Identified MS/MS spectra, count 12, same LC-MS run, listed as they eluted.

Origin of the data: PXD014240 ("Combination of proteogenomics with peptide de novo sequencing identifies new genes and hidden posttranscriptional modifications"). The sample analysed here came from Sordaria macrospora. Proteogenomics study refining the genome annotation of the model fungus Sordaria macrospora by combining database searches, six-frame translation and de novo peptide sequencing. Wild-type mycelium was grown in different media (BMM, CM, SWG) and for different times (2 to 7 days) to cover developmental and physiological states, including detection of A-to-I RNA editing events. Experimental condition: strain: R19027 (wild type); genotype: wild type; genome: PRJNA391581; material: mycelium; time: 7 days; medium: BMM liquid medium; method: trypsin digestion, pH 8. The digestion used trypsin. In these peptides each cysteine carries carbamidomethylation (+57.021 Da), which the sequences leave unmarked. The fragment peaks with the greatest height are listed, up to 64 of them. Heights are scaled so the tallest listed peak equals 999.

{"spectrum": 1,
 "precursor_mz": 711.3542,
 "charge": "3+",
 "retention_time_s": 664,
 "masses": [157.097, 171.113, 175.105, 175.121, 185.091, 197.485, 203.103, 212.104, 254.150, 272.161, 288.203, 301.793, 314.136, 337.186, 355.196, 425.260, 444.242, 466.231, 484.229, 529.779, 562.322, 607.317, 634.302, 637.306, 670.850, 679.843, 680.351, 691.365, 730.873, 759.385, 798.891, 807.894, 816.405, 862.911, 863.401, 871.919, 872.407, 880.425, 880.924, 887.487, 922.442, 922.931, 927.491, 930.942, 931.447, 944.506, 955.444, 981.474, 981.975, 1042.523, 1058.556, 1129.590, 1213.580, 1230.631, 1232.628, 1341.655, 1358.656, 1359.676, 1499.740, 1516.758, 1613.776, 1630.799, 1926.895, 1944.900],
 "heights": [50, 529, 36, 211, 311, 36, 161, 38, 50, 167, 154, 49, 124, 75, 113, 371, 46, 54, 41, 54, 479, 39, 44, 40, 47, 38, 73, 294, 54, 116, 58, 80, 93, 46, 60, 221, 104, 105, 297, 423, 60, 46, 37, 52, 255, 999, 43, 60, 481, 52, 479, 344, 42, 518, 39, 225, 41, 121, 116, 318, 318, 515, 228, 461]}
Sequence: AVTTENGTQTANGPVEHHIR, confident
Formula: C88H142N30O32
Intensity explained: 75%
Annotation:
m/z 944.506: y8+
m/z 171.113: b2+
m/z 1230.631: y11+
m/z 1630.799: y15+
m/z 562.322: y4+
m/z 1058.556: y9+
m/z 1944.900: y18-NH3+
m/z 887.487: y7+
m/z 425.260: y3+
m/z 1129.590: y10+
m/z 1613.776: y15-NH3+
m/z 1516.758: y14+
m/z 185.091: internal TT-H2O
m/z 691.365: y5+
m/z 1341.655: y12-NH3+
m/z 871.919: y16-NH3++
m/z 175.121: y1+
m/z 272.161: b3+
m/z 203.103: internal TT
m/z 288.203: y2+
m/z 1499.740: y14-NH3+
m/z 355.196: b4-H2O+
m/z 880.425: y16++
m/z 337.186: y5-H2O++
m/z 922.442: y17-NH3++
m/z 981.474: y18++
m/z 529.779: y9++
m/z 930.942: y17++
m/z 254.150: b3-H2O+
m/z 670.850: y12-H2O++
m/z 922.931: b18++
m/z 444.242: y7++
m/z 607.317: y11-NH3++
m/z 679.843: y12++
m/z 927.491: y8-NH3+

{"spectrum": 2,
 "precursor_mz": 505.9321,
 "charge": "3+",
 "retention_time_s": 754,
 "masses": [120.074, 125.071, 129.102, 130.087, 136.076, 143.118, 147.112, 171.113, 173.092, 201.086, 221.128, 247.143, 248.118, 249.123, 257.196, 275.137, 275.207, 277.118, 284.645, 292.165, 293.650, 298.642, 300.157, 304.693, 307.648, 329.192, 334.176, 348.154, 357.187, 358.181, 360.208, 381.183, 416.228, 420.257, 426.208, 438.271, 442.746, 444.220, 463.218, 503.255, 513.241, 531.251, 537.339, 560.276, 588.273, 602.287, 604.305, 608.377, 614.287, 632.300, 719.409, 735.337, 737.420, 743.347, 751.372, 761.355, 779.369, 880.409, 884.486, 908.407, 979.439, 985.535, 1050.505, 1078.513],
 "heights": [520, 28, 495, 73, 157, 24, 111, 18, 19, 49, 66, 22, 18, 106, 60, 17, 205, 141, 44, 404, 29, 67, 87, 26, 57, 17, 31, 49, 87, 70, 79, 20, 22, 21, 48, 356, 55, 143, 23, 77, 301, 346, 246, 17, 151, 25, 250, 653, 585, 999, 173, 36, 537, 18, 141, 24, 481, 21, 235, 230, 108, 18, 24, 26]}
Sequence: RAESSTFEAVYKK, confident
Formula: C67H106N18O22
Intensity explained: 89%
Annotation:
m/z 632.300: b6+
m/z 608.377: y5+
m/z 614.287: b6-H2O+
m/z 737.420: y6+
m/z 129.102: y1-H2O+
m/z 779.369: b7+
m/z 292.165: internal YK
m/z 438.271: y3+
m/z 531.251: b5+
m/z 513.241: b5-H2O+
m/z 604.305: a6+
m/z 537.339: y4+
m/z 884.486: y7+
m/z 908.407: b8+
m/z 275.207: y2+
m/z 719.409: y6-H2O+
m/z 136.076: immonium Y
m/z 444.220: b4+
m/z 751.372: a7+
m/z 277.118: internal FE
m/z 147.112: y1+
m/z 979.439: b9+
m/z 249.123: internal TF
m/z 357.187: b3+
m/z 300.157: internal EAV
m/z 360.208: y6-H2O++
m/z 503.255: a5+
m/z 130.087: y1-NH3+
m/z 221.128: internal TF-CO
m/z 257.196: y2-H2O+
m/z 307.648: b6-H2O++
m/z 442.746: y7++
m/z 348.154: internal FEA
m/z 201.086: internal AE
m/z 426.208: b4-H2O+
m/z 334.176: internal AVY
m/z 304.693: y5++
m/z 1078.513: b10+
m/z 143.118: internal AV-CO
m/z 761.355: b7-H2O+
m/z 463.218: internal EAVY
m/z 416.228: a4+
m/z 420.257: y3-H2O+
m/z 880.409: a8+
m/z 381.183: b7-H2O++
m/z 173.092: internal AE-CO
m/z 985.535: y8+
m/z 171.113: internal AV
m/z 329.192: a3+

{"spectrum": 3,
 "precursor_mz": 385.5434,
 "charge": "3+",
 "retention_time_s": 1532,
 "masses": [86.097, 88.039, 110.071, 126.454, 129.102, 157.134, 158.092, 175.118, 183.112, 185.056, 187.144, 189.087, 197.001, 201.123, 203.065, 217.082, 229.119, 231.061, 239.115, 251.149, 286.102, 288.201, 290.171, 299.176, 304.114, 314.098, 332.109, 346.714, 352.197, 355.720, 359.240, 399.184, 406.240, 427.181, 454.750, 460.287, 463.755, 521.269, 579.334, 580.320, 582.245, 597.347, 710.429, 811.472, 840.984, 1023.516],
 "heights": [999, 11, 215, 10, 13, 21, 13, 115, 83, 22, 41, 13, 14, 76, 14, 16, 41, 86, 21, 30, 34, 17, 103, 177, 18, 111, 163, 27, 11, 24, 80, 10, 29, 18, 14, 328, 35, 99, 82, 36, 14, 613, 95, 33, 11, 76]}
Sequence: LDDTIHTALR, confident
Formula: C49H83N15O17
Intensity explained: 93%
Annotation:
m/z 86.097: immonium L/I
m/z 597.347: y5+
m/z 460.287: y4+
m/z 110.071: immonium H
m/z 299.176: y5++
m/z 332.109: internal DDT
m/z 175.118: y1+
m/z 314.098: internal DDT-H2O
m/z 290.171: y5-H2O++
m/z 521.269: y9++
m/z 710.429: y6+
m/z 231.061: internal DD
m/z 579.334: y5-H2O+
m/z 359.240: y3+
m/z 201.123: a2+
m/z 1023.516: y9-H2O+
m/z 229.119: b2+
m/z 580.320: y5-NH3+
m/z 463.755: y8++
m/z 811.472: y7+
m/z 251.149: internal IH
m/z 406.240: y7++
m/z 346.714: y6-H2O++
m/z 355.720: y6++
m/z 239.115: internal HT
m/z 427.181: b4-H2O+
m/z 288.201: y2+
m/z 217.082: internal DT
m/z 454.750: y8-H2O++
m/z 203.065: internal DD-CO
m/z 189.087: internal DT-CO
m/z 158.092: y1-NH3+
m/z 88.039: immonium D
m/z 352.197: internal TIH

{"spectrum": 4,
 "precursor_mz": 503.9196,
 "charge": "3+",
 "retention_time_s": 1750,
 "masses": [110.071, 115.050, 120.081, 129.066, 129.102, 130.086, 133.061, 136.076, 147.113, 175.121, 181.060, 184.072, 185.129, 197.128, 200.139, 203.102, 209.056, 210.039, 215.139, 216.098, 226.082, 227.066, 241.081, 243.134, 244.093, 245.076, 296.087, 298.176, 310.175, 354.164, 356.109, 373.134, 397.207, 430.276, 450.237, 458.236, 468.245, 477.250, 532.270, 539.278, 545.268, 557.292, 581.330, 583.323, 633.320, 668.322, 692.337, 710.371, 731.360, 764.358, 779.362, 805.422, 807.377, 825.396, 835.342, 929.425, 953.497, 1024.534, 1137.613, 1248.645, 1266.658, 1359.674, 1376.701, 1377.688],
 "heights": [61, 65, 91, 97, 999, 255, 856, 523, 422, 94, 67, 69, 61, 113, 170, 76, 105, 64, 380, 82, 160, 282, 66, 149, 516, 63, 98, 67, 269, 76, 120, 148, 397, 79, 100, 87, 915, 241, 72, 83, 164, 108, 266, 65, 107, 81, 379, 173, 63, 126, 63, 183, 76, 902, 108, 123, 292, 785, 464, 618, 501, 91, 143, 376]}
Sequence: DQELAKDEIASYK, confident
Formula: C65H104N16O25
Intensity explained: 74%
Annotation:
m/z 129.102: y1-H2O+
m/z 468.245: y4+
m/z 825.396: y7+
m/z 1024.534: y9+
m/z 1248.645: y11-H2O+
m/z 136.076: immonium Y
m/z 244.093: b2+
m/z 1266.658: y11+
m/z 1137.613: y10+
m/z 147.113: y1+
m/z 397.207: y3+
m/z 215.139: internal EL-CO
m/z 1377.688: y12-NH3+
m/z 953.497: y8+
m/z 227.066: b2-NH3+
m/z 310.175: y2+
m/z 581.330: y5+
m/z 130.086: y1-NH3+
m/z 477.250: y8++
m/z 710.371: y6+
m/z 200.139: internal AK
m/z 226.082: b2-H2O+
m/z 243.134: internal EL
m/z 373.134: b3+
m/z 1376.701: y12-H2O+
m/z 929.425: b8+
m/z 356.109: b3-NH3+
m/z 450.237: y4-H2O+
m/z 216.098: a2+
m/z 668.322: b6-NH3+
m/z 245.076: internal DE
m/z 185.129: internal LA
Likely co-fragmented peptide: TTIFSPEGR [z=2] - b2+ 203.102, y4+ 458.236, y5+ 545.268, y6+ 692.337, y7+ 805.422

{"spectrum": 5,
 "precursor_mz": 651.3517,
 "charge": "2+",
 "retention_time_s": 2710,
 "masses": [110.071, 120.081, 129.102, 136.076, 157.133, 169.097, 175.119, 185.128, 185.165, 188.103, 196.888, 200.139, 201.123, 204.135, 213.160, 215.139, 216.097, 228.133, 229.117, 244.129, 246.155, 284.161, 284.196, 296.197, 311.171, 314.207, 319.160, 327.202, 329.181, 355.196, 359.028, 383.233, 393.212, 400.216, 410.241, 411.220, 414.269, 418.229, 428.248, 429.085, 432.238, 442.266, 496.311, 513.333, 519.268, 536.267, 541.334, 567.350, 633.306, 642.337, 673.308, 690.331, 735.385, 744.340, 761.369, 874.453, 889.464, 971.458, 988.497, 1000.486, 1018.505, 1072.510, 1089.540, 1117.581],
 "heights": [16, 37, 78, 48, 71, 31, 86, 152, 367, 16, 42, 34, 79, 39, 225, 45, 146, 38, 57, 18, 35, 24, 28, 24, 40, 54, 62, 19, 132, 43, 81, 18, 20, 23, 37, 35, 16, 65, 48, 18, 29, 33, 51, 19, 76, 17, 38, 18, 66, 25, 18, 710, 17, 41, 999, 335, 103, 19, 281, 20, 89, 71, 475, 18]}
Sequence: VLTNLAGNSWAR, confident
Formula: C57H92N18O17
Intensity explained: 80%
Annotation:
m/z 761.369: y7+
m/z 690.331: y6+
m/z 1089.540: y10+
m/z 185.165: a2+
m/z 874.453: y8+
m/z 988.497: y9+
m/z 213.160: b2+
m/z 185.128: internal LA
m/z 216.097: internal TN
m/z 329.181: internal LTN
m/z 175.119: y1+
m/z 519.268: y4+
m/z 157.133: internal LA-CO
m/z 1072.510: y10-NH3+
m/z 633.306: y5+
m/z 314.207: b3+
m/z 428.248: b4+
m/z 215.139: internal LT
m/z 744.340: y7-NH3+
m/z 311.171: internal LTN-H2O
m/z 541.334: b5+
m/z 228.133: internal NL
m/z 410.241: b4-H2O+
m/z 246.155: y2+
m/z 411.220: b4-NH3+
m/z 200.139: internal NL-CO
m/z 442.266: internal LTNL
m/z 432.238: y3+
m/z 296.197: b3-H2O+
m/z 400.216: internal TNLA
m/z 673.308: y6-NH3+
m/z 536.267: y10-H2O++
m/z 188.103: internal TN-CO

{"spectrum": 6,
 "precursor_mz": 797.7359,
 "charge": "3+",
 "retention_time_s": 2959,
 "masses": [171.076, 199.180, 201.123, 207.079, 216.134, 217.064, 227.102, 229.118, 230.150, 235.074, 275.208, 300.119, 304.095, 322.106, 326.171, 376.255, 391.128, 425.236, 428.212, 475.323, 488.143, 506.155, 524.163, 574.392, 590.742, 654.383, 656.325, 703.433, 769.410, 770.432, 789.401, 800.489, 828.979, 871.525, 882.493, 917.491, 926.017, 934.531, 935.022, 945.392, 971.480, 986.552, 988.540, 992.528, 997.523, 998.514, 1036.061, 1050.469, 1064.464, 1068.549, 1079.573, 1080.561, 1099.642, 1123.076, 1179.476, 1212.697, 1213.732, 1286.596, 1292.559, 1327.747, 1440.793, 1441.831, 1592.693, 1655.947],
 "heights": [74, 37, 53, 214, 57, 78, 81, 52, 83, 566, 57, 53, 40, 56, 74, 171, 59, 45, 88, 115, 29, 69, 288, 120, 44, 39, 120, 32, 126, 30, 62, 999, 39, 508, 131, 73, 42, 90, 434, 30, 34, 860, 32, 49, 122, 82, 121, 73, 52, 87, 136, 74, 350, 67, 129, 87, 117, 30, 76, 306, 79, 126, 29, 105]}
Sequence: M[+15.9949]SSSDPDSKIDLLDAPEVVTKK, confident
Formula: C101H171N25O39S
Intensity explained: 72%
Annotation:
m/z 800.489: y7+
m/z 986.552: y9+
m/z 235.074: b2+
m/z 871.525: y8+
m/z 1099.642: y10+
m/z 1327.747: y12+
m/z 524.163: b5+
m/z 207.079: a2+
m/z 376.255: y3+
m/z 1179.476: b11+
m/z 574.392: y5+
m/z 656.325: internal PDSKID
m/z 475.323: y4+
m/z 1655.947: y15+
m/z 934.531: y17++
m/z 428.212: internal PDSK
m/z 230.150: internal TK
m/z 227.102: internal PE
m/z 217.064: b2-H2O+
m/z 1292.559: b12+
m/z 326.171: internal PEV
m/z 171.076: b2-CH4SO+
m/z 506.155: b5-H2O+
m/z 391.128: b4-H2O+
m/z 275.208: y2+
m/z 216.134: internal SK
m/z 322.106: b3+
m/z 201.123: internal VT
m/z 300.119: internal SDP
m/z 229.118: internal ID
m/z 1064.464: b10+
m/z 425.236: internal PEVV
m/z 926.017: y17-NH3++
m/z 304.095: b3-H2O+
m/z 654.383: internal PEVVTK
m/z 703.433: y6+

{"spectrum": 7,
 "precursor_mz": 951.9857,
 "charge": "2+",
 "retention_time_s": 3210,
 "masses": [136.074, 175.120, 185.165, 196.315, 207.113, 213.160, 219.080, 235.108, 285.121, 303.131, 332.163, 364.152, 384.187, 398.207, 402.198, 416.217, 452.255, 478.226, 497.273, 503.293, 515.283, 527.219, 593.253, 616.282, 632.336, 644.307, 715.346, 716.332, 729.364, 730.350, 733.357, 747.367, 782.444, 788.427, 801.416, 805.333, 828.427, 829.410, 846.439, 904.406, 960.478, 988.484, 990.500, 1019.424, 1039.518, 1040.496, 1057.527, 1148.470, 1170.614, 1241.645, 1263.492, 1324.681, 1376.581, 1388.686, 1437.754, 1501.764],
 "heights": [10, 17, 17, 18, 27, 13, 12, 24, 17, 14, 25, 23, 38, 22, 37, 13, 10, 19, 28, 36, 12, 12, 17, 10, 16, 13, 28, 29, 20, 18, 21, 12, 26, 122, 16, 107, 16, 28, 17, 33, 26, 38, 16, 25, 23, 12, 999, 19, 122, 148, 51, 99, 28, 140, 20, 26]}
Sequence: VSNTIM[+15.9949]ALPGDGVEGASLR, confident
Formula: C79H135N23O29S
Intensity explained: 77%
Annotation:
m/z 1057.527: y11+
m/z 1241.645: y13+
m/z 1388.686: y14+
m/z 788.427: y8+
m/z 1170.614: y12+
m/z 1324.681: y14-CH4SO+
m/z 384.187: b4-H2O+
m/z 402.198: b4+
m/z 503.293: y5+
m/z 716.332: b7-NH3+
m/z 829.410: b8-NH3+
m/z 497.273: b5-H2O+
m/z 715.346: b7-H2O+
m/z 960.478: y10+
m/z 1501.764: y15+
m/z 782.444: b8-CH4SO+
m/z 332.163: internal IM[+15.9949]A
m/z 1039.518: y11-H2O+
m/z 733.357: b7+
m/z 285.121: internal SNT-H2O
m/z 846.439: b8+
m/z 175.120: y1+
m/z 828.427: b8-H2O+
m/z 632.336: y6+
m/z 303.131: internal SNT
m/z 644.307: b6-H2O+
m/z 416.217: internal SNTI
m/z 1040.496: y11-NH3+
m/z 515.283: b5+
m/z 219.080: internal M[+15.9949]A
Likely co-fragmented peptide: SFEYLDEDVPDDSESR [z=2] - b2+ 235.108, b3+ 364.152, y4+ 478.226, y5+ 593.253, y7+ 805.333, y8+ 904.406, y9+ 1019.424, y10+ 1148.470, y11+ 1263.492, y12+ 1376.581

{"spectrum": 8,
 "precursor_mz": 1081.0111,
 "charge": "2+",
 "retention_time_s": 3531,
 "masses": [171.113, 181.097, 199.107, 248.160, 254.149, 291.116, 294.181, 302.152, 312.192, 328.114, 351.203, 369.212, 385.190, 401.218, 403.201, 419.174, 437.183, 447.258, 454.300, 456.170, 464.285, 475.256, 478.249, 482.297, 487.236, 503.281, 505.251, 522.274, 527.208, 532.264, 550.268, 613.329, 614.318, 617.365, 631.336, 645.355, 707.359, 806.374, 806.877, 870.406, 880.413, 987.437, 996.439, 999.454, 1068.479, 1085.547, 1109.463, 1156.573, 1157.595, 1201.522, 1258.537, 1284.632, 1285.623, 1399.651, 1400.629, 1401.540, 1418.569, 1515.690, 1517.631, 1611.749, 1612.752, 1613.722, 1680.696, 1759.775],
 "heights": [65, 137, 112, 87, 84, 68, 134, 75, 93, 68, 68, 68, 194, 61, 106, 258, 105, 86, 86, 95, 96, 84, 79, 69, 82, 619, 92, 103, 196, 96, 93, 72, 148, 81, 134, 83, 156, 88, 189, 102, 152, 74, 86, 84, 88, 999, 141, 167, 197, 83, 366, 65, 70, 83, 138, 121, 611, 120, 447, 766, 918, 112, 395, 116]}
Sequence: MGITFPDDQAPEEVQPTSAK, probable
Formula: C93H145N23O34S
Intensity explained: 46%
Annotation:
m/z 1085.547: y10+
m/z 1612.752: y15+ iso1
m/z 1611.749: y15+
m/z 503.281: y5+
m/z 527.208: internal PDDQA
m/z 385.190: b4-H2O+
m/z 1156.573: y11+
m/z 614.318: y6-NH3+
m/z 631.336: y6+
m/z 403.201: b4+
m/z 522.274: a5+
m/z 532.264: b5-H2O+
m/z 456.170: internal PDDQ
m/z 550.268: b5+
m/z 806.374: y15++
m/z 1399.651: y13+
m/z 302.152: b3+
m/z 987.437: b9-H2O+
m/z 613.329: y6-H2O+
m/z 328.114: internal PDD
m/z 1284.632: y12+
Likely co-fragmented peptide: GLPTLYVCGSDEYGTATETK [z=2] - b2+ 171.113, y2+ 248.160, b4+ 369.212, y4+ 478.249, b5+ 482.297, b6+ 645.355, y9+ 999.454, y11+ 1201.522, y12+ 1258.537, y13+ 1418.569, y14+ 1517.631, y15+ 1680.696

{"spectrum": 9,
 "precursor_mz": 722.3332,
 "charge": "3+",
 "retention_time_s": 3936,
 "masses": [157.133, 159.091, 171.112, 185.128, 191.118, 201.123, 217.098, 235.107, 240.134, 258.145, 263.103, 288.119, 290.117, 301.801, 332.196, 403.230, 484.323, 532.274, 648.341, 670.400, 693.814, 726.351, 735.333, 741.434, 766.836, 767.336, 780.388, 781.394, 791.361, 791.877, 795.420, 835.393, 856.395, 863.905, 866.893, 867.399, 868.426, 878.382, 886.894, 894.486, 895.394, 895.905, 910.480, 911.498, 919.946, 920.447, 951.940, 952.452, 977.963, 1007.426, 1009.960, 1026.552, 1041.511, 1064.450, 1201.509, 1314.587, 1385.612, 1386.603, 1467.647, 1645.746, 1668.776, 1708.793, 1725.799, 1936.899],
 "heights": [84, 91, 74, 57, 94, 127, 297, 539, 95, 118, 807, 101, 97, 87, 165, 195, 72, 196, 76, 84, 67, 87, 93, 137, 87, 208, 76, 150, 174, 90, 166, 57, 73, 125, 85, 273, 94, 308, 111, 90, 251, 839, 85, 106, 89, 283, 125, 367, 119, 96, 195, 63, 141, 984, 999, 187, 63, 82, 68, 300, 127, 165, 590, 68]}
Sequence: FDLGSLM[+15.9949]ALHGESGSDEAGQK, confident
Formula: C90H141N25O35S
Intensity explained: 56%
Annotation:
m/z 1201.509: y12+
m/z 1064.450: y11+
m/z 263.103: b2+
m/z 1725.799: y18-CH4SO+
m/z 235.107: a2+
m/z 878.382: y9+
m/z 1645.746: y16+
m/z 895.394: y18++
m/z 532.274: y5+
m/z 403.230: y4+
m/z 1314.587: y13+
m/z 791.361: y8+
m/z 332.196: y3+
m/z 1668.776: y17-CH4SO+
m/z 201.123: internal SL
m/z 951.940: y19++
m/z 258.145: y2-NH3+
m/z 886.894: y18-NH3++
m/z 1007.426: y10+
m/z 919.946: y19-CH4SO++
m/z 766.836: y15++
m/z 866.893: y17++
m/z 157.133: internal AL-CO
m/z 171.112: internal LG
m/z 1385.612: y14+
m/z 185.128: internal AL

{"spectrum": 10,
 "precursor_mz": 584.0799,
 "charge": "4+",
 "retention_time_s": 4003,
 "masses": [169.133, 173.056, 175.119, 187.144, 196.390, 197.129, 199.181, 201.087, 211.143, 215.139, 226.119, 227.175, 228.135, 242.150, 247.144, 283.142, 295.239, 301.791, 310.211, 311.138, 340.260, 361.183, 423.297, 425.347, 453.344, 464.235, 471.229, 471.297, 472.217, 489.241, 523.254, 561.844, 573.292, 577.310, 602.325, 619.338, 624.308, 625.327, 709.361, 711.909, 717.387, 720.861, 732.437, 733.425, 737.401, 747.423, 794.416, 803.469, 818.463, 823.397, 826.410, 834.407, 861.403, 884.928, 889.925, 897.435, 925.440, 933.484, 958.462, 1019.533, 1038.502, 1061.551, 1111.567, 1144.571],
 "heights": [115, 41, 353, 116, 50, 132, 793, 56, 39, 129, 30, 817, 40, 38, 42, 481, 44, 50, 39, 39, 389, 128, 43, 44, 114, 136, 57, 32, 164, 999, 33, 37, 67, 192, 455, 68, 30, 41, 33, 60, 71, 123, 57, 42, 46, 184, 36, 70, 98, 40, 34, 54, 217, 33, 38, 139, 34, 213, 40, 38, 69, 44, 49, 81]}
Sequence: LLLLLTGGTGLHSVNNQIQADR, probable
Formula: C101H173N31O32
Intensity explained: 58%
Annotation:
m/z 489.241: y4+
m/z 227.175: b2+
m/z 199.181: a2+
m/z 602.325: y5+
m/z 340.260: b3+
m/z 175.119: y1+
m/z 472.217: y4-NH3+
m/z 197.129: internal LT-H2O
m/z 215.139: internal LT
m/z 361.183: y3+
m/z 187.144: internal LT-CO
m/z 453.344: b4+
m/z 1144.571: y10+
m/z 471.229: y4-H2O+
m/z 425.347: a4+
m/z 958.462: y8+
m/z 242.150: internal QI
m/z 826.410: y7-H2O+

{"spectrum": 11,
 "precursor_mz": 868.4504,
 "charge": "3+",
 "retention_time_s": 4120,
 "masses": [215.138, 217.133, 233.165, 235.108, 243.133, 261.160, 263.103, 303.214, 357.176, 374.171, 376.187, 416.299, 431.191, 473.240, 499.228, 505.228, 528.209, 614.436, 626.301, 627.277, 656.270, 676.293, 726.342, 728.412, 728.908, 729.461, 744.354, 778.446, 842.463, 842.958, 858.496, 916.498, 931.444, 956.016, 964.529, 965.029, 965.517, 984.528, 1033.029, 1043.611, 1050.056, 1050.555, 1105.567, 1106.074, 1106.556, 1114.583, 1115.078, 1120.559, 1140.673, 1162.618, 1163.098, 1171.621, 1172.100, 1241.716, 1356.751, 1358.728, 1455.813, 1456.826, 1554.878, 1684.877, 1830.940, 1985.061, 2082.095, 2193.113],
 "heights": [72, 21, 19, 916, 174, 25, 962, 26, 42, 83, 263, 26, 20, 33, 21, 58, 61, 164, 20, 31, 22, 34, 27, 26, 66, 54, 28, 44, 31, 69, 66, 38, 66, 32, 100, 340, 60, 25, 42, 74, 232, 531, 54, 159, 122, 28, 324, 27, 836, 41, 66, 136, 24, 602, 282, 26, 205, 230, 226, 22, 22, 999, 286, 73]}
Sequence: DFLENGPFEVVDTPGKEDVVLKR, confident
Formula: C117H183N29O38
Intensity explained: 82%
Annotation:
m/z 1985.061: y18+
m/z 263.103: b2+
m/z 235.108: a2+
m/z 1140.673: y10+
m/z 1241.716: y11+
m/z 1050.555: y19++ iso1
m/z 2082.095: y19-NH3+
m/z 1356.751: y12+
m/z 376.187: b3+
m/z 1050.056: y19++
m/z 1456.826: y13+ iso1
m/z 1554.878: y14+
m/z 1455.813: y13+
m/z 243.133: internal LE
m/z 614.436: y5+
m/z 1106.074: y20-NH3++
m/z 964.529: y17++
m/z 374.171: internal PFE
m/z 1043.611: y9+
m/z 215.138: internal LE-CO
m/z 858.496: y7+
m/z 505.228: b4+
m/z 729.461: y6+
m/z 1105.567: y20-H2O++
m/z 357.176: internal LEN
m/z 1162.618: y21-NH3++
m/z 676.293: b6+
m/z 473.240: internal PFEV
m/z 956.016: y17-NH3++
m/z 842.463: y15++
m/z 1114.583: y20++
m/z 416.299: y3+
m/z 728.412: y13++
m/z 303.214: y2+
m/z 984.528: y18-NH3++
m/z 261.160: internal FL
m/z 431.191: internal GPFE
m/z 233.165: internal FL-CO

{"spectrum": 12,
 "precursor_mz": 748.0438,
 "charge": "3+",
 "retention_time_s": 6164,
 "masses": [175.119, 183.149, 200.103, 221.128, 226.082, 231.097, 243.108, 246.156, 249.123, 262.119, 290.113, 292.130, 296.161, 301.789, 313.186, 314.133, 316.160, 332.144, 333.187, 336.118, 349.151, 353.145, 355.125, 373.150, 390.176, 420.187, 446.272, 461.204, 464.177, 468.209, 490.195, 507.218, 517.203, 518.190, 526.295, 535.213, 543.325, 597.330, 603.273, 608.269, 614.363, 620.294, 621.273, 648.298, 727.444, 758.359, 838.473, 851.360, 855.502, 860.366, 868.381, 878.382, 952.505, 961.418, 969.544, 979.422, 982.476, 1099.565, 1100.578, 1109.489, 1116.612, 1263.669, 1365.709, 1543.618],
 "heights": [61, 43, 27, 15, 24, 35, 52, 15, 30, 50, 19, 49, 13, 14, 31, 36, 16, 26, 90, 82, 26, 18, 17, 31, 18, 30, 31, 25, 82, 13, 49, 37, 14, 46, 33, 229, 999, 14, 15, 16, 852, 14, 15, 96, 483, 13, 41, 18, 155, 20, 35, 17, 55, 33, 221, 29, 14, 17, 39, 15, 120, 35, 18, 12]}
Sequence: DGYQAITETFFNQLAPISAR, confident
Formula: C101H152N26O32
Intensity explained: 87%
Annotation:
m/z 543.325: y5+
m/z 614.363: y6+
m/z 727.444: y7+
m/z 535.213: b5+
m/z 969.544: y9+
m/z 855.502: y8+
m/z 1116.612: y10+
m/z 648.298: b6+
m/z 333.187: y3+
m/z 336.118: b3+
m/z 464.177: b4+
m/z 175.119: y1+
m/z 243.108: internal NQ
m/z 262.119: internal FN
m/z 292.130: internal YQ
m/z 518.190: b5-NH3+
m/z 838.473: y8-NH3+
m/z 507.218: a5+
m/z 314.133: internal TET-H2O
m/z 231.097: internal TE
m/z 526.295: y5-NH3+
m/z 961.418: b9-H2O+
m/z 446.272: y4+
m/z 313.186: internal QAI
m/z 249.123: internal TF
m/z 420.187: internal GYQA
m/z 200.103: internal QA
m/z 332.144: internal TET
m/z 349.151: internal GYQ
m/z 390.176: internal FNQ
m/z 878.382: b8+
m/z 316.160: y3-NH3+
m/z 221.128: internal TF-CO
m/z 246.156: y2+
m/z 597.330: y6-NH3+
m/z 517.203: b5-H2O+